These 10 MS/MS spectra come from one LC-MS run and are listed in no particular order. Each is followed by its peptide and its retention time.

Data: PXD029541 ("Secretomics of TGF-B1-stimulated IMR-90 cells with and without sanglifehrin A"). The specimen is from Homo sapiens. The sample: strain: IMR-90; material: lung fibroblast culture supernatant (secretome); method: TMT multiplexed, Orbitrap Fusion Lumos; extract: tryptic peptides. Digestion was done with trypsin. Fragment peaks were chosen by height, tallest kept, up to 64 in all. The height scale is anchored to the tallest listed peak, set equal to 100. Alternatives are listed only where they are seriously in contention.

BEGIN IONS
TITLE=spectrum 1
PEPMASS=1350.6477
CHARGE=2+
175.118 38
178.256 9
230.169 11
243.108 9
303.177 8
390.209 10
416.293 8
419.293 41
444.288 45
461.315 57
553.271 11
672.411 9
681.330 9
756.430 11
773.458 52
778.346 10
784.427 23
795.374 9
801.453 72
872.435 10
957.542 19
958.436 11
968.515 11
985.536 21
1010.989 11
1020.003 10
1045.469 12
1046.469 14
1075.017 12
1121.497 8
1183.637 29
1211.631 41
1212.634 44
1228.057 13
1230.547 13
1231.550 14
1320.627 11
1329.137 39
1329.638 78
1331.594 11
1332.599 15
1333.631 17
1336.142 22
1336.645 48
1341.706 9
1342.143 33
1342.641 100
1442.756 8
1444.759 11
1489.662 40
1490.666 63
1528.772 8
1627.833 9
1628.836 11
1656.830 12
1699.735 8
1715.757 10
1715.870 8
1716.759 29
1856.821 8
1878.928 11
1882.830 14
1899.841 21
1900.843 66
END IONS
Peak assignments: y1 +R = 175.118; y2 +Q = 303.177; y3 +S = 390.209; y4 +Y = 553.271; y5 +Q = 681.330; y6 +N = 795.374; y7 +Y = 958.436; y8 +S = 1045.469; y10 +GQ = 1230.547; y11 +T = 1331.594; y13 +GT = 1489.662; y15 +PE = 1715.757; y17 +PS = 1899.841; b1 +[TMTpro]-R = 461.315; b4 +PGG = 672.411; b5 +E = 801.453; b7 +PS = 985.536; b9 +PE = 1211.631; y6-NH3 = 778.346; y17-NH3 = 1882.830; b5-NH3 = 784.427; b7-NH3 = 968.515; a5 = 773.458; a7 = 957.542; a9 = 1183.637; prec-NH3 2+ = 1342.143; y8 M+1 = 1046.469; b9 M+1 = 1212.634; y10 M+1 = 1231.550; y11 M+1 = 1332.599; prec-NH3 2+ M+1 = 1342.641; y13 M+1 = 1490.666
Likeliest peptide: [TMTpro]-RPGGEPSPEGTTGQSYNQYSQR
Certainty: almost certain
RT: 46.6 min

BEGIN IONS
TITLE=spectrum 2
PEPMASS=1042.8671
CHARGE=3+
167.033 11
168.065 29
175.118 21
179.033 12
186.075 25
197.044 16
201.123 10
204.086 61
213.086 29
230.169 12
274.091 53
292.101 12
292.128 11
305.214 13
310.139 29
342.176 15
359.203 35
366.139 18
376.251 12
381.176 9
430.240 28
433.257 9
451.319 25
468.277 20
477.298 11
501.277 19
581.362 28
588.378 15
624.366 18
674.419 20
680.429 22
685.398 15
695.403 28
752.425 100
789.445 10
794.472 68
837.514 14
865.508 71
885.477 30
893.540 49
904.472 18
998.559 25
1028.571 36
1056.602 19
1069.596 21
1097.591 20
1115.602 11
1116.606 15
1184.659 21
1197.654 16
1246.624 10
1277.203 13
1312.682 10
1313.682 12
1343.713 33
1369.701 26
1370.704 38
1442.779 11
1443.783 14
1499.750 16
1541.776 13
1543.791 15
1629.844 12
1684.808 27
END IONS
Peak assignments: y1 +R = 175.118; y3 +PS = 359.203; y4 +A = 430.240; y5 +A = 501.277; y7 +AL = 685.398; y9 +AE = 885.477; y10 +I = 998.559; y11 +A = 1069.596; y12 +Q = 1197.654; y13 +D = 1312.682; y14 +G = 1369.701; y17 +GEE = 1684.808; b1 +[TMTpro]-A = 376.251; b2 +T = 477.298; b3 +F = 624.366; b4 +A = 695.403; b5 +G = 752.425; b6 +L = 865.508; b7 +Y = 1028.571; b8 +S = 1115.602; b10 +LD = 1343.713; b11 +V = 1442.779; y3-NH3 = 342.176; b8-H2O = 1097.591; a6 = 837.514; int. SL = 201.123; whole tag = 305.214; y13 M+1 = 1313.682; y14 M+1 = 1370.704; b11 M+1 = 1443.783
Likeliest peptide: [TMTpro]-ATFAGLYSLDVGEEGDQAIAEALAAPSR
Certainty: almost certain
RT: 80.1 min

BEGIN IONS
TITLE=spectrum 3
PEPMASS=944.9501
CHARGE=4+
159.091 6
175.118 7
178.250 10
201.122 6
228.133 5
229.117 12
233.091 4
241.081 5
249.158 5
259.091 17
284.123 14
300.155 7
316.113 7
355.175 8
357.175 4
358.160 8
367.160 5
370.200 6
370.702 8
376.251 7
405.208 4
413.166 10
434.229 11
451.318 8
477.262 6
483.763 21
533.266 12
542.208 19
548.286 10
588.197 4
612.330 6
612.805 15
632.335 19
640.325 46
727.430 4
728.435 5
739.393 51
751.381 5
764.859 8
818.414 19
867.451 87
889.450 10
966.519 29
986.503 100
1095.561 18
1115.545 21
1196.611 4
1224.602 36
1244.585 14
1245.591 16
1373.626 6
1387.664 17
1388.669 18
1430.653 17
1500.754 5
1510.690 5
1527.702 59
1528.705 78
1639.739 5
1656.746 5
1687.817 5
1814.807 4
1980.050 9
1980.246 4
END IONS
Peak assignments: y1 +R = 175.118; y3 +TE = 405.208; y4 +Q = 533.266; y5 +V = 632.335; y6 +W = 818.414; y7 +A = 889.450; y8 +P = 986.503; y9 +E = 1115.545; y10 +E = 1244.585; y11 +E = 1373.626; y12 +G = 1430.653; y13 +P = 1527.702; y14 +E = 1656.746; y16 +SA = 1814.807; b2 +[TMTpro]-DG = 477.262; b3 +Y = 640.325; b4 +V = 739.393; b5 +Q = 867.451; b6 +V = 966.519; b7 +E = 1095.561; b8 +E = 1224.602; b9 +Y = 1387.664; b10 +I = 1500.754; y13-NH3 = 1510.690; a3 = 612.330; a8 = 1196.611; int. VE-CO = 201.122; int. VQ = 228.133; int. VE = 229.117; int. EE-H2O = 241.081; int. EE = 259.091; int. EPG = 284.123; int. IAD = 300.155; int. GEE = 316.113; int. PAW = 355.175; int. QVE = 357.175; int. VEE = 358.160; int. EPGE = 413.166; int. PGEEE = 542.208; Imm-W = 159.091; y10 M+1 = 1245.591; b9 M+1 = 1388.669; y13 M+1 = 1528.705
Likeliest peptide: [TMTpro]-DGYVQVEEYIADLYSAEPGEEEPAWVQTER
Certainty: almost certain
RT: 83.6 min

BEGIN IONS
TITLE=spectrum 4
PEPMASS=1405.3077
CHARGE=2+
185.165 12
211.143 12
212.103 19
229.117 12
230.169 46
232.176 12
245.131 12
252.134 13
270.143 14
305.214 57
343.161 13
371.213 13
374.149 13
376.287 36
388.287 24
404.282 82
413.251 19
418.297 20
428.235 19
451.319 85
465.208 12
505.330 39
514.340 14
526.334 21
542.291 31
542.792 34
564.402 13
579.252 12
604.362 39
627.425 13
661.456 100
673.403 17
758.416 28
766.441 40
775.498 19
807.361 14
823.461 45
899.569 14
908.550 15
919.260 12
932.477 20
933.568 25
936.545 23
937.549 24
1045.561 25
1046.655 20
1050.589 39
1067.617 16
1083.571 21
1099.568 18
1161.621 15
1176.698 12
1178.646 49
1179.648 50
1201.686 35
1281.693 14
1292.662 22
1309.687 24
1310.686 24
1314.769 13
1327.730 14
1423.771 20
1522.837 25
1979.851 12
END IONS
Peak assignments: y1 +K[TMTpro] = 451.319; y2 +L = 564.402; y3 +P = 661.456; y4 +N = 775.498; y6 +GT = 933.568; y7 +L = 1046.655; b1 +[TMTpro]-V = 404.282; b2 +T = 505.330; b4 +FN = 766.441; b5 +G = 823.461; b6 +L = 936.545; b7 +N = 1050.589; b8 +Q = 1178.646; b9 +M = 1309.687; b8-NH3 = 1161.621; b9-NH3 = 1292.662; a1 = 376.287; a6 = 908.550; a9 = 1281.693; int. PL = 211.143; int. NP = 212.103; int. MI = 245.131; int. NQM = 374.149; whole tag = 305.214; b6 M+1 = 937.549; b8 M+1 = 1179.648; b9 M+1 = 1310.686
Likeliest peptide: [TMTpro]-VTFNGLNQMIVIELGTNPLK[TMTpro]
Certainty: almost certain
RT: 83.8 min

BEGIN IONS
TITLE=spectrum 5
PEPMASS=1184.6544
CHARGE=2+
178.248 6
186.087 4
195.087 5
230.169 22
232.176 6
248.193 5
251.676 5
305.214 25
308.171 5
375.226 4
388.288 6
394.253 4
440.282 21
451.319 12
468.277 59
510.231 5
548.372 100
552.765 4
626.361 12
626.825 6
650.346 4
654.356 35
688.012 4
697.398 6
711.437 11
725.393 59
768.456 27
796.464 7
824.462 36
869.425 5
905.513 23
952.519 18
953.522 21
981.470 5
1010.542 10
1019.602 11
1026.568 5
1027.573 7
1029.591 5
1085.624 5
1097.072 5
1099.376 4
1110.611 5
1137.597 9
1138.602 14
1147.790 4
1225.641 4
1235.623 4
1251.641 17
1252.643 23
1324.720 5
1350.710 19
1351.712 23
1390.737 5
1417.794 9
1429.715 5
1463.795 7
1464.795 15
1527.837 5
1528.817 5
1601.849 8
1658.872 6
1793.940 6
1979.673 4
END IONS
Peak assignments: y1 +K[TMTpro] = 451.319; y2 +P = 548.372; y3 +Y = 711.437; y4 +G = 768.456; y5 +H = 905.513; b1 +[TMTpro]-Y = 468.277; b2 +W = 654.356; b3 +A = 725.393; b4 +V = 824.462; b5 +Q = 952.519; b7 +GQ = 1137.597; b8 +N = 1251.641; b9 +V = 1350.710; b10 +L = 1463.795; a1 = 440.282; a2 = 626.361; a3 = 697.398; a4 = 796.464; int. QG = 186.087; int. HG = 195.087; int. LHG = 308.171; whole tag = 305.214; b5 M+1 = 953.522; b8 M+1 = 1252.643; b9 M+1 = 1351.712
Likeliest peptide: [TMTpro]-YWAVQGQNVLHGYPK[TMTpro]
Certainty: almost certain
RT: 59.3 min

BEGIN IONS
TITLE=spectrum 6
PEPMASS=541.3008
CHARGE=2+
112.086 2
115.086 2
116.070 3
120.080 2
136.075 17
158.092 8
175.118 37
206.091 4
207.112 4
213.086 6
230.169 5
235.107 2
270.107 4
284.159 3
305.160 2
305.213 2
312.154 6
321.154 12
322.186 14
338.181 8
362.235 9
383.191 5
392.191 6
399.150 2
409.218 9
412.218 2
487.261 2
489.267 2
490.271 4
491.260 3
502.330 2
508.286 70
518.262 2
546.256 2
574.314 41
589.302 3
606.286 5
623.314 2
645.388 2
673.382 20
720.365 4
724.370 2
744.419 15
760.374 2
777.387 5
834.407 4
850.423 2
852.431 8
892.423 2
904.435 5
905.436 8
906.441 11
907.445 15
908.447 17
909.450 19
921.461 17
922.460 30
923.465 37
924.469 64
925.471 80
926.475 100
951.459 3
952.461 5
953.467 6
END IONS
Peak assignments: y1 +R = 175.118; y2 +Y = 338.181; y3 +A = 409.218; y4 +V = 508.286; y5 +D = 623.314; y6 +P = 720.365; b1 +[TMTpro]-G = 362.235; b3 +PD = 574.314; b4 +V = 673.382; b5 +A = 744.419; y1-NH3 = 158.092; y2-NH3 = 321.154; y3-NH3 = 392.191; y4-NH3 = 491.260; y5-NH3 = 606.286; a4 = 645.388; int. PDV = 312.154; int. PDVA = 383.191; int. PDVAY = 546.256; Imm-R-NH3 = 112.086; Imm-Y = 136.075; whole tag = 305.213
Likeliest peptide: [TMTpro]-GPDVAYR
Certainty: almost certain
RT: 45.5 min

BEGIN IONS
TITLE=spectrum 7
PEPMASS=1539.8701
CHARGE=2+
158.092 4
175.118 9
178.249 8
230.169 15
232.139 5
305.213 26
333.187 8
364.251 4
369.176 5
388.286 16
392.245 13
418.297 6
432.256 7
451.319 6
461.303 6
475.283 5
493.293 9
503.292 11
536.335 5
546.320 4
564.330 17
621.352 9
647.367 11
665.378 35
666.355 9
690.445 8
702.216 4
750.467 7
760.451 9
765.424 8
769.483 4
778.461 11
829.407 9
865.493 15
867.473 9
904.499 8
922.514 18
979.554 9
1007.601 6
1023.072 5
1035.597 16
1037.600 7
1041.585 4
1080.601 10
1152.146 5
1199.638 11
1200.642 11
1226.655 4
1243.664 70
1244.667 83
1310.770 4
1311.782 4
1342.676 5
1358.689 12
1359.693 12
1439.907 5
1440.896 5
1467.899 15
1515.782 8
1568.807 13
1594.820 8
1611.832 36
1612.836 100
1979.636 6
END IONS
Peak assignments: y1 +R = 175.118; y2 +G = 232.139; y3 +T = 333.187; y4 +V = 432.256; y5 +A = 503.292; y6 +Y = 666.355; y7 +V = 765.424; y9 +IT = 979.554; y10 +T = 1080.601; y11 +Y = 1243.664; y12 +D = 1358.689; y15 +PGV = 1611.832; b1 +[TMTpro]-S = 392.245; b2 +T = 493.293; b3 +A = 564.330; b4 +T = 665.378; b5 +I = 778.461; b6 +S = 865.493; b7 +G = 922.514; b8 +L = 1035.597; b9 +K[TMTpro] = 1467.899; y1-NH3 = 158.092; y15-NH3 = 1594.820; b2-H2O = 475.283; b3-H2O = 546.320; b4-H2O = 647.367; b5-H2O = 760.451; b7-H2O = 904.499; b15-H2O 2+ = 1041.585; a1 = 364.251; a3 = 536.335; a5 = 750.467; a8 = 1007.601; a9 = 1439.907; int. PGVD = 369.176; int. SGLK[TMTpro] = 690.445; whole tag = 305.213; y11 M+1 = 1244.667; y12 M+1 = 1359.693
Likeliest peptide: [TMTpro]-STATISGLK[TMTpro]PGVDYTITVYAVTGR
Certainty: almost certain
RT: 68.1 min

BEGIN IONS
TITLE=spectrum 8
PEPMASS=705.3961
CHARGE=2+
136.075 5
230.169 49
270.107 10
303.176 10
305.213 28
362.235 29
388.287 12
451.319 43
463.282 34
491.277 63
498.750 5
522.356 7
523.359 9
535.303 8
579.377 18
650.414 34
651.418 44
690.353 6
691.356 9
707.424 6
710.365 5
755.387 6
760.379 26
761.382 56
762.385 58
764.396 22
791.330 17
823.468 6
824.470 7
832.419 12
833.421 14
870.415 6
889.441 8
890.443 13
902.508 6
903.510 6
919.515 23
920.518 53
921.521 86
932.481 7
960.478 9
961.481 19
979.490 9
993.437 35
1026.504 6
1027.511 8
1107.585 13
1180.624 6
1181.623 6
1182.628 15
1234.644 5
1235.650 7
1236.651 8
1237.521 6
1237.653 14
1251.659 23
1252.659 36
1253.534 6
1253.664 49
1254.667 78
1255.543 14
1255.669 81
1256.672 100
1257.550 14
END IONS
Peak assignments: y1 +K[TMTpro] = 451.319; y2 +A = 522.356; y3 +G = 579.377; y4 +A = 650.414; y7 +PGD = 919.515; b1 +[TMTpro]-G = 362.235; b2 +E = 491.277; b5 +PGD = 760.379; a2 = 463.282; int. PGD = 270.107; whole tag = 305.213
Likeliest peptide: [TMTpro]-GEPGDAGAK[TMTpro]
Certainty: almost certain
RT: 42.4 min

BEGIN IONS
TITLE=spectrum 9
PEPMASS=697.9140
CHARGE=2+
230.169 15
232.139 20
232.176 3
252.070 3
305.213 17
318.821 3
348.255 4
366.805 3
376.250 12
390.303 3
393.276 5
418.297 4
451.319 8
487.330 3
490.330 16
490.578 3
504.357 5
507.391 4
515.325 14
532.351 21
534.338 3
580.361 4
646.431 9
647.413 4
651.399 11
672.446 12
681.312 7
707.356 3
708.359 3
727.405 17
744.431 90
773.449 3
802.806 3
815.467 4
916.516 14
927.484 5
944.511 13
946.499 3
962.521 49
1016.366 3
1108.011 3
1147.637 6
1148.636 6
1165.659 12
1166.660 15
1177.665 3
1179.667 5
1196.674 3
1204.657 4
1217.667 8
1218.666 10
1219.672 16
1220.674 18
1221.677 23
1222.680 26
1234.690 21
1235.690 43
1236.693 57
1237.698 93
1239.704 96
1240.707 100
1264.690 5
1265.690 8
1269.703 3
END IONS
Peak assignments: y1 +K[TMTpro] = 451.319; y2 +E = 580.361; y3 +A = 651.399; b1 +[TMTpro]-A = 376.250; b2 +R = 532.351; b4 +PD = 744.431; b5 +A = 815.467; b6 +E = 944.511; b2-NH3 = 515.325; b4-NH3 = 727.405; b6-NH3 = 927.484; a1 = 348.255; a2 = 504.357; a6 = 916.516; whole tag = 305.213
Likeliest peptide: [TMTpro]-ARPDAEK[TMTpro]
Certainty: highly likely
RT: 26.4 min

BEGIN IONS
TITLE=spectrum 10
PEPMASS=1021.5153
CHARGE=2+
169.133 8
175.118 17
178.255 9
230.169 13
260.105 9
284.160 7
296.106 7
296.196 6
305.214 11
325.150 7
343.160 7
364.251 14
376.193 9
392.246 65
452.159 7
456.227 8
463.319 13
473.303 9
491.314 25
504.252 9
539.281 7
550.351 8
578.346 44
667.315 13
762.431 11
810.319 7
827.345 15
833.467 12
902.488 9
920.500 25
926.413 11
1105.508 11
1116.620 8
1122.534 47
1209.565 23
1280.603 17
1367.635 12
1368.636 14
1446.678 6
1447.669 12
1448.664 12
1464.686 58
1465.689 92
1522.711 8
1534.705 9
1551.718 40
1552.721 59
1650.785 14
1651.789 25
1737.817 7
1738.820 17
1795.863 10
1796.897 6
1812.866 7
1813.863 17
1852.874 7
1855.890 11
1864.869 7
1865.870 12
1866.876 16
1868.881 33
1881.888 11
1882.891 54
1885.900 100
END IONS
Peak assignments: y1 +R = 175.118; y3 +SN = 376.193; y4 +Q = 504.252; y5 +Y = 667.315; y6 +C[Carbamidomethyl] = 827.345; y7 +V = 926.413; y9 +PV = 1122.534; y10 +S = 1209.565; y11 +A = 1280.603; y12 +S = 1367.635; y13 +P = 1464.686; y14 +S = 1551.718; y15 +V = 1650.785; b1 +[TMTpro]-S = 392.246; b2 +V = 491.314; b3 +S = 578.346; b5 +PS = 762.431; b6 +A = 833.467; b7 +S = 920.500; b9 +PV = 1116.620; y6-NH3 = 810.319; y9-NH3 = 1105.508; y13-H2O = 1446.678; y13-NH3 = 1447.669; y14-NH3 = 1534.705; b2-H2O = 473.303; b7-H2O = 902.488; a1 = 364.251; a2 = 463.319; a3 = 550.351; int. VC[Carbamidomethyl] = 260.105; int. VSP = 284.160; int. PVV = 296.196; int. SPSA = 343.160; int. C[Carbamidomethyl]YQ = 452.159; int. PVVC[Carbamidomethyl] = 456.227; int. PSASPV = 539.281; whole tag = 305.214; y12 M+1 = 1368.636; y13-NH3 M+1 = 1448.664; y13 M+1 = 1465.689; y14 M+1 = 1552.721; y15 M+1 = 1651.789
Likeliest peptide: [TMTpro]-SVSPSASPVVC[Carbamidomethyl]YQSNR
Certainty: almost certain
RT: 51.6 min